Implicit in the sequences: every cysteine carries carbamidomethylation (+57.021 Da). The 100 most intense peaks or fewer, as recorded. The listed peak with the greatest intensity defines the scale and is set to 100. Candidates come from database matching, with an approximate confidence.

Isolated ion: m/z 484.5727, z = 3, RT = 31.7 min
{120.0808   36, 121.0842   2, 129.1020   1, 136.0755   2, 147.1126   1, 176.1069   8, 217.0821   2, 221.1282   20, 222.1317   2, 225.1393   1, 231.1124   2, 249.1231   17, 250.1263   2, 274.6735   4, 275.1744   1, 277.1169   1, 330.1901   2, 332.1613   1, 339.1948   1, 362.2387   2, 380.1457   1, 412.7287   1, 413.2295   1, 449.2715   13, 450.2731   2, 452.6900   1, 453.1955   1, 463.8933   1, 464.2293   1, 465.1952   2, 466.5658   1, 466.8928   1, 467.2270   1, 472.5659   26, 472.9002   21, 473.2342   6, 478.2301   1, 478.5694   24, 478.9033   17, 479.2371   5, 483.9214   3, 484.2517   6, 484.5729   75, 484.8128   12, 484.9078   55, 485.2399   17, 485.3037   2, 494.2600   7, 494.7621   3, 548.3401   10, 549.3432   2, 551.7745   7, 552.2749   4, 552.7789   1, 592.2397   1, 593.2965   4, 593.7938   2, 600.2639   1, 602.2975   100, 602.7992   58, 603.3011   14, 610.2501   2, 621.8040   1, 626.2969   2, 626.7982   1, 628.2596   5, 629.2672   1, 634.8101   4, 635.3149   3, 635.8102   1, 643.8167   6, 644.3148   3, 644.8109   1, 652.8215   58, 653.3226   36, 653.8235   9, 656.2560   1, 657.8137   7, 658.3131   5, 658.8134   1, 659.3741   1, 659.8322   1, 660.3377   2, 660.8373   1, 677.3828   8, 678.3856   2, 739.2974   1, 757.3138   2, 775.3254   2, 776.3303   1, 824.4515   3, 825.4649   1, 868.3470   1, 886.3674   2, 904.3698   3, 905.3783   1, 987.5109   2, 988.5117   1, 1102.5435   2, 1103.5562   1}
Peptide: FTTDYFEVSSKK, 0.99
Mods: none
Chemical formula: C67H98N14O22
Precursor error: -1.2 ppm
Intensity explained: 85%
Residues the ladder does not order: S10-K11
Ion assignments: 602.30 = y10²⁺, 484.57 = prec³⁺, 652.82 = y11²⁺, 602.80 = y10²⁺ isotope, 484.91 = prec³⁺ isotope, 653.32 = y11²⁺ isotope, 120.08 = imm F, 478.57 = prec-H2O³⁺, 221.13 = a2, 478.90 = prec-H2O³⁺ isotope, 249.12 = b2, 485.24 = prec³⁺ 2nd isotope, 603.30 = y10²⁺ 2nd isotope, 449.27 = y4, 548.34 = y5, 653.82 = y11²⁺ 2nd isotope, 677.38 = y6, 494.26 = y8²⁺, 551.77 = y9²⁺, 643.82 = y11-H2O²⁺, 628.26 = b5, 479.24 = prec-H2O³⁺ 2nd isotope, 274.67 = y5²⁺, 552.27 = y9²⁺ isotope, 593.30 = y10-H2O²⁺, 824.45 = y7, 494.76 = y8²⁺ isotope, 644.31 = y11-H2O²⁺ isotope, 904.37 = b7, 678.39 = y6 isotope, 610.25 = b5-H2O, 121.08 = imm F isotope, 593.79 = y10-H2O²⁺ isotope, 450.27 = y4 isotope, 549.34 = y5 isotope, 136.08 = imm Y, 250.13 = b2 isotope, 222.13 = a2 isotope, 775.33 = b6, 987.51 = y8, 1102.54 = y9, 362.24 = y3, 465.20 = b4, 330.19 = y6-H2O²⁺, 231.11 = b2-H2O, 757.31 = b6-H2O, 217.08 = int. TD, 886.37 = b7-H2O, 129.10 = y1-H2O, 600.26 = a5, 380.15 = int. TDY, 147.11 = y1, 412.73 = y7²⁺, 339.19 = y6²⁺, 332.16 = b3-H2O, 275.17 = y5²⁺ isotope, 988.51 = y8 isotope, 644.81 = y11-H2O²⁺ 2nd isotope, 905.38 = b7 isotope, 277.12 = int. FE, 629.27 = b5 isotope, 776.33 = b6 isotope, 1103.56 = y9 isotope, 659.37 = y6-H2O, 552.78 = y9²⁺ 2nd isotope, 225.14 = y4²⁺, 413.23 = y7²⁺ isotope

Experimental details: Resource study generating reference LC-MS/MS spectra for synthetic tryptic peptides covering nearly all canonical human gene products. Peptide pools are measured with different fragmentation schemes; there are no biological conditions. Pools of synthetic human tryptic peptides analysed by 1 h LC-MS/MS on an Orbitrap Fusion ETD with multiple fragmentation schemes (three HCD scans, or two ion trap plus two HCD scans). Fragmentation method: HCD. Sample: chemically synthesised peptides.